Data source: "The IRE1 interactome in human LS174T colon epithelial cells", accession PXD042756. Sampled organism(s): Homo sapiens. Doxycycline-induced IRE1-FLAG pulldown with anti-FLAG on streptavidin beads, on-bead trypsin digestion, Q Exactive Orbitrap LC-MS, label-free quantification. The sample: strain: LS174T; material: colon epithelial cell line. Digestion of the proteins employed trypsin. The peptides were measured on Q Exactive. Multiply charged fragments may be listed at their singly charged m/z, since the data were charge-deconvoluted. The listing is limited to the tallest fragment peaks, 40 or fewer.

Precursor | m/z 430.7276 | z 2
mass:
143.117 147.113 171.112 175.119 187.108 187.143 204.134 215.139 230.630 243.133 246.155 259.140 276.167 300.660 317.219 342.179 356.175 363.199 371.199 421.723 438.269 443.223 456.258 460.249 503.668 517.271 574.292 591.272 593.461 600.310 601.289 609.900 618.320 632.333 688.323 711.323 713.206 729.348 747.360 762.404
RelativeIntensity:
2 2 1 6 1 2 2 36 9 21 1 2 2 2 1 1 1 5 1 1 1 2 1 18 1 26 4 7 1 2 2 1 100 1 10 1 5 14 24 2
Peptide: LETGPSTR
Certainty: 99%
Chemical formula: C35H61N11O14
Calculated mass: 859.4399 Da
Intensity explained: 84%
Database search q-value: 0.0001
Protein: Villin-1 (VIL1, P09327)
Position in protein: 509-516
Species: Homo sapiens
Neutral mass: 859.441 Da
Specificity: one end was not made by the enzyme
Annotation:
- 618.320: y6
- 215.139: a2
- 517.271: y5
- 747.360: y7
- 243.133: b2
- 460.249: y4
- 729.348: y7-H2O
- 230.630: y4++
- 175.119: y1
- 363.199: y3
- 443.223: y4-NH3
- 600.310: y6-H2O
- 259.140: y5++
- 601.289: y6-NH3
- 276.167: y2
- 300.660: y6-H2O++
- 421.723: parent-H2O++